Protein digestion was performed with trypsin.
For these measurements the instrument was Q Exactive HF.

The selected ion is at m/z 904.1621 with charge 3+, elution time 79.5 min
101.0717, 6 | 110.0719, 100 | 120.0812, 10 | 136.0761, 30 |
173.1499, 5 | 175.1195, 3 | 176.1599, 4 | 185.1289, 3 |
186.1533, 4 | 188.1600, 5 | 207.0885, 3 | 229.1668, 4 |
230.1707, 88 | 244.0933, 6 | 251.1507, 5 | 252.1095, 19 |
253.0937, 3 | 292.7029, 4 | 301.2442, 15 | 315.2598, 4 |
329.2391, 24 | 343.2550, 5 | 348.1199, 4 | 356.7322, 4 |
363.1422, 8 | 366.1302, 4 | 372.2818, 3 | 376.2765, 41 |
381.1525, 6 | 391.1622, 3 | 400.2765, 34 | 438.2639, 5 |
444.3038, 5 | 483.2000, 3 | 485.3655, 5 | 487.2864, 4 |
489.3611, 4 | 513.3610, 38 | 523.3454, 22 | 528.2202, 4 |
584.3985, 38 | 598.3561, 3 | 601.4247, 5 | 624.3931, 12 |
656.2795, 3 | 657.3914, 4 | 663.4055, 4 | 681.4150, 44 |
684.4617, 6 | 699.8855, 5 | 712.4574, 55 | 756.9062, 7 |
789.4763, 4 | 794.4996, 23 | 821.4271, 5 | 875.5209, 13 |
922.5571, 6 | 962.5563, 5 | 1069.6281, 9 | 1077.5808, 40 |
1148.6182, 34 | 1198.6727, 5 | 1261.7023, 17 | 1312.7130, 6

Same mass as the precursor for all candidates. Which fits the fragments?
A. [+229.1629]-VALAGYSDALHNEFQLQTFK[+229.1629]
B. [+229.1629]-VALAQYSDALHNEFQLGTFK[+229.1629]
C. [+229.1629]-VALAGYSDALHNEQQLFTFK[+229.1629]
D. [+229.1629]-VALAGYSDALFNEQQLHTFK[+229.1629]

[+229.1629]-VALAQYSDALHNEFQLGTFK[+229.1629], choice B.

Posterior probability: 99%
Peak assignments:
mz,ion
101.0717,imm(Q)
110.0719,imm(H)
120.0812,imm(F)
136.0761,imm(Y)
185.1289,AL internal
230.1707,intact tag
244.0933,NE internal
251.1507,LH internal
252.1095,HN internal
301.2442,a1
329.2391,b1
348.1199,YSD-18 internal
363.1422,HNE-18 internal
366.1302,YSD internal
372.2818,a2
376.2765,y1
381.1525,HNE internal
391.1622,NEF internal
400.2765,b2
485.3655,a3
513.3610,b3
523.3454,y2
528.2202,HNEF internal
584.3985,b4
624.3931,y3
663.4055,y4-18
681.4150,y4
684.4617,a5
699.8855,b11(2+)
712.4574,b5
756.9062,b12(2+)
794.4996,y5
821.4271,b13(2+)
875.5209,b6
922.5571,y6
962.5563,b7
1069.6281,y7
1077.5808,b8
1148.6182,b9
1198.6727,y8
1261.7023,b10
1312.7130,y9